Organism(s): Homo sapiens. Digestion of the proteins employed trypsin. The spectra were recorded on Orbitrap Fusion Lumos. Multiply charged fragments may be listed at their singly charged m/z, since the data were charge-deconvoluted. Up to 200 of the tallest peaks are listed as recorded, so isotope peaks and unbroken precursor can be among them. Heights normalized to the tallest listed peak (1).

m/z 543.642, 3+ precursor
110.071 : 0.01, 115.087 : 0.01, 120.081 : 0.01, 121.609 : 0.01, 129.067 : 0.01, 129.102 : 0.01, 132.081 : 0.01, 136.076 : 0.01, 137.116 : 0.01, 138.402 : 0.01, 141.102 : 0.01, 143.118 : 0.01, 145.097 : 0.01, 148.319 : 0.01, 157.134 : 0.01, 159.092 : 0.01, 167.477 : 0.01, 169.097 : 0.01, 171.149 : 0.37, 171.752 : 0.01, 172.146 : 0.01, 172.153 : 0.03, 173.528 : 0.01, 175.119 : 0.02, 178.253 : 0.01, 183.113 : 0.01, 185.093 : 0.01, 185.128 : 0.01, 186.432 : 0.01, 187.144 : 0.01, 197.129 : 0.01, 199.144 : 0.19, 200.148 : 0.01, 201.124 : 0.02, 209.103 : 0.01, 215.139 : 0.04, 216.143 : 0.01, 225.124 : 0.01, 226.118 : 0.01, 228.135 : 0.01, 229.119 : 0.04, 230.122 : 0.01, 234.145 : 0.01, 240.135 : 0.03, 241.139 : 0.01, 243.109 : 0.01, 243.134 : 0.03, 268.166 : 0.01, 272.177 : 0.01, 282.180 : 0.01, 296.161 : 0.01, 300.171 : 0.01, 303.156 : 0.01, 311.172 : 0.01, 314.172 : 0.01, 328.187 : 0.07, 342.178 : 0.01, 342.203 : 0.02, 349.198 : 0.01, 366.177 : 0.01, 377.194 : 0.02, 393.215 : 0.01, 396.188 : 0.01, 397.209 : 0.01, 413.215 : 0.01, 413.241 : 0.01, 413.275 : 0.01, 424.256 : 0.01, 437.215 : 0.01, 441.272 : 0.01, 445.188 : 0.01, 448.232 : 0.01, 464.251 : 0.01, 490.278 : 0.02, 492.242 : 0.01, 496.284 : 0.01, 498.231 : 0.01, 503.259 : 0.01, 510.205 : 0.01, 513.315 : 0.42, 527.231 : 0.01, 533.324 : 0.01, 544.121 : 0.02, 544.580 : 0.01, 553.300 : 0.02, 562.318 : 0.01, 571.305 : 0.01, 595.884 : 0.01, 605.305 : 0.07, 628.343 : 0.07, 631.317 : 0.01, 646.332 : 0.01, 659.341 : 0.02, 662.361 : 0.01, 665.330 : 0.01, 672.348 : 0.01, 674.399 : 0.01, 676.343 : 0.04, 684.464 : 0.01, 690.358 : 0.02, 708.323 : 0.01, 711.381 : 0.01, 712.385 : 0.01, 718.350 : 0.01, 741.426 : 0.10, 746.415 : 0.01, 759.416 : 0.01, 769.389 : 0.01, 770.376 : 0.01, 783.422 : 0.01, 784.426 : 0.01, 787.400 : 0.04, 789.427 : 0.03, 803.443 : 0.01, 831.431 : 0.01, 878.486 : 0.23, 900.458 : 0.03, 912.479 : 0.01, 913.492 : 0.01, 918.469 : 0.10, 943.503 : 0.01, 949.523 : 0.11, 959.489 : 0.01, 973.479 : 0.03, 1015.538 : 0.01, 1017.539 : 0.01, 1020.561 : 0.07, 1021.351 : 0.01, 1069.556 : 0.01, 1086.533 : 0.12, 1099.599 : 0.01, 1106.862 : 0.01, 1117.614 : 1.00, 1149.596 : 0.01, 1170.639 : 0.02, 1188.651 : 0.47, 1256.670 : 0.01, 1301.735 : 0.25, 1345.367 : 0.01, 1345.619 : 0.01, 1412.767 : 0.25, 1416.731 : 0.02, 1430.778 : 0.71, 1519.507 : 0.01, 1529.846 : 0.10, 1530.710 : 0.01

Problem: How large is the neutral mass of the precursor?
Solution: Take the m/z, subtract 1.00728, multiply what remains by 3, and you get 1627.904 Da.

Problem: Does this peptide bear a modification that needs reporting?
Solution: No, nothing to report.

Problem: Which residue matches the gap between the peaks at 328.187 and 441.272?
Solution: Taking the difference yields 113.085, in agreement with leucine or isoleucine (L/I), residue mass 113.084.

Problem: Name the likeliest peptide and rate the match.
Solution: VVEIAPAAHLDPQLR (99%)

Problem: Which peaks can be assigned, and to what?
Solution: 1117.614 = y(10); 1430.778 = y(13); 1188.651 = y(11); 513.315 = y(4); 171.149 = a(2); 1412.767 = y(13)-H2O; 1301.735 = y(12); 878.486 = y(7); 199.144 = b(2); 949.523 = y(8); 741.426 = y(6); 1529.846 = y(14); 605.305 = internal PAAHLD; 628.343 = y(5); 328.187 = b(3); 1020.561 = y(9); 215.139 = internal EI-CO; 229.119 = internal VE; 172.153 = a(2) isotope; 243.134 = internal EI; 240.135 = internal APA; 377.194 = internal PAAH; 1170.639 = y(11)-H2O; 201.124 = internal VE-CO; 342.203 = internal VEI; 490.278 = internal PAAHL; 175.119 = y(1); 314.172 = internal EIA; 200.148 = b(2) isotope; 141.102 = internal AP-CO; 1099.599 = y(10)-H2O; 169.097 = internal AP; 366.177 = internal HLD; 311.172 = internal APAA; 413.241 = internal VEIA; 296.161 = internal EIA-H2O; 225.124 = internal EI-H2O; 110.071 = immonium H; 413.275 = a(4); 441.272 = b(4); 185.128 = internal IA; 209.103 = internal AH; 157.134 = internal IA-CO; 282.180 = internal IAP; 496.284 = y(4)-NH3; 437.215 = internal AHLD; 662.361 = b(13)-H2O^2+; 230.122 = internal VE isotope; 216.143 = internal EI-CO isotope; 226.118 = internal PQ; 241.139 = internal APA isotope

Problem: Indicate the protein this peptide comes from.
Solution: Pyruvate carboxylase, mitochondrial (PC, P11498), residues 274 to 288.